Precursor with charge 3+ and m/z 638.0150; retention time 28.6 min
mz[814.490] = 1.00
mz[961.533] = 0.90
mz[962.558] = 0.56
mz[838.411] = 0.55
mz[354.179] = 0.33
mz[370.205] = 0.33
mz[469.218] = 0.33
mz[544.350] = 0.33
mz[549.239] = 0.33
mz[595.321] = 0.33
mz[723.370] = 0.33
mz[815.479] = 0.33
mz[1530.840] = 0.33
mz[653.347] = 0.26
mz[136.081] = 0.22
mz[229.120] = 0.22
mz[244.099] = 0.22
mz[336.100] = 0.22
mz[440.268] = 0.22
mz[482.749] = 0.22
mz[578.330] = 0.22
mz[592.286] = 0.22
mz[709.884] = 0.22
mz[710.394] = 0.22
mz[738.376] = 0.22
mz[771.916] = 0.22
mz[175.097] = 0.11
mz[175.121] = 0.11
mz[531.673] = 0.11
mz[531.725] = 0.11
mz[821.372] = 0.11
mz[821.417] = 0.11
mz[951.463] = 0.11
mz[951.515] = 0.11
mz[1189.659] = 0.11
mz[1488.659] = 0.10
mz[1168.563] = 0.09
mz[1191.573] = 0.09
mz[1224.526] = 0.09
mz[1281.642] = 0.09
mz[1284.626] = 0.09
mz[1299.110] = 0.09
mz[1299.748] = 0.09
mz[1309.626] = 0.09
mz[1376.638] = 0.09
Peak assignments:
544.350,y5
814.490,y8 +GNV
961.533,y9 +F
1189.659,y11 +DI
771.916,y14++ +PQQ
370.205,b3 +QQL
595.321,b5 +PQ
723.370,b6 +Q
838.411,b7 +D
821.372,b7-NH3
354.179,int. PQQ
Ranking:
1. QQLPQQDIFGNVNAIVK 0.90
PTMs: none; Calculated mass: 1911.0214 Da; Mass error: +0.9 ppm; Matched intensity: 42%; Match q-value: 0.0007; Precursor neutral mass: 1911.023 Da; Residues the ladder does not order: Q1-L3, P4-Q5, G10-V12, N13-K17

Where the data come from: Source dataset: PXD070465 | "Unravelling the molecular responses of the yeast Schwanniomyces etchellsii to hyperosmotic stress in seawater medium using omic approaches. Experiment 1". Experimental condition: organism: Schwanniomyces etchellsii; strain: CECT 11406; material: yeast cells. Protease used: trypsin. Note that the instrument was TripleTOF 6600+.